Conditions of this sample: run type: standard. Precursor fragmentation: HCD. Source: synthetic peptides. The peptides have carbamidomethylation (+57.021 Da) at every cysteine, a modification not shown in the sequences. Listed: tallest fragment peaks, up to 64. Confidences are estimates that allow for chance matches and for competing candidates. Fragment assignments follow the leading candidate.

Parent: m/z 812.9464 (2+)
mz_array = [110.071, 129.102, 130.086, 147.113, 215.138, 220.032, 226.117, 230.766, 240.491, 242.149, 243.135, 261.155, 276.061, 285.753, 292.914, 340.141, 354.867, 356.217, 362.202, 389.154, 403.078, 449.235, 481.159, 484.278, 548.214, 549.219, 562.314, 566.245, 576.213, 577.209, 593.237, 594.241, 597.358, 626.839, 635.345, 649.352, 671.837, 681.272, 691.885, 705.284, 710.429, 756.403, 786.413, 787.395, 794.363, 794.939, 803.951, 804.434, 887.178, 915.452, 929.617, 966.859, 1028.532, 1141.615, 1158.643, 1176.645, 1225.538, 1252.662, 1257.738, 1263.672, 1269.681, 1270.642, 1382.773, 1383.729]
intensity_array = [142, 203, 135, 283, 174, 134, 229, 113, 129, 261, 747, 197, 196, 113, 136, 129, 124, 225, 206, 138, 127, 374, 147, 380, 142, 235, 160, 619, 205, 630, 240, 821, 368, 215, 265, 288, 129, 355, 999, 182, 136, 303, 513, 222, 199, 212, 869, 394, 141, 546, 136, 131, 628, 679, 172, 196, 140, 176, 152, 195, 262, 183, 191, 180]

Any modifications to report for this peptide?
No modifications to list.

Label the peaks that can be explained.
147.113 [y1], 261.155 [y2], 362.202 [y3], 449.235 [y4], 562.314 [y5], 649.352 [y6], 786.413 [y7], 915.452 [y8], 1028.532 [y9], 1141.615 [y10], 1269.681 [y11], 635.345 [y11++], 1382.773 [y12], 691.885 [y12++], 756.403 [y13++], 243.135 [b2], 356.217 [b3], 484.278 [b4], 597.358 [b5], 1176.645 [b10], 1263.672 [b11], 129.102 [y1-H2O], 130.086 [y1-NH3], 1252.662 [y11-NH3], 626.839 [y11-NH3++], 1158.643 [b10-H2O], 215.138 [a2], 803.951 [precursor-H2O++], 804.434 [precursor-NH3++], 242.149 [LQ internal], 110.071 [imm H]

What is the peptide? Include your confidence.
- LELQLLEHSLSTNK [secure]

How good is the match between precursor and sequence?
The theoretical m/z is 812.9489, which gives an error of -3.0 ppm.